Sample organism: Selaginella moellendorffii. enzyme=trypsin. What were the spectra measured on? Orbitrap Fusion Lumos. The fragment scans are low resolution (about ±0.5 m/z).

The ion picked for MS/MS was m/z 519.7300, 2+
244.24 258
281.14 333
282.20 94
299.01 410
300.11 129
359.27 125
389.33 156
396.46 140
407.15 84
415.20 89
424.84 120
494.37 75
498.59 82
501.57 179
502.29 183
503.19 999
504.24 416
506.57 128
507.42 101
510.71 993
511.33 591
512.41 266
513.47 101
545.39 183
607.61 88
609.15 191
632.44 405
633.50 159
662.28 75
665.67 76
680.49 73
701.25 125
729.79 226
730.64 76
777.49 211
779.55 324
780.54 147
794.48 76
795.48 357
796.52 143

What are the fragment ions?
y2 +PK at 244.24 | y3 +D at 359.27 | y4 +W at 545.39 | y5 +S at 632.44 | y6 +F at 779.55 | b4 at 407.15 | b5 +S at 494.37 | b6 +W at 680.49 | b7 +D at 795.48 | b4-H2O at 389.33 | b6-H2O at 662.28 | b7-H2O at 777.49 | precursor-H2O²⁺ at 510.71 | y5 13C at 633.50 | y6 13C at 780.54 | b7 13C at 796.52

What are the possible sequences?
DGSFSWDPK (secure)

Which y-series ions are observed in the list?
y2, y3, y4, y5 and y6.

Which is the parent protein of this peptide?
ABC-type xenobiotic transporter (SELMODRAFT_128670, D8SZP6), residues 617 to 625 (other genes whose proteins hold it: 1).

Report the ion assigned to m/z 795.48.
The ion observed at m/z 795.48 is b7. It represents the first 7 residues (DGSFSWD), charge 1+.

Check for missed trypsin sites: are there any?
No missed sites.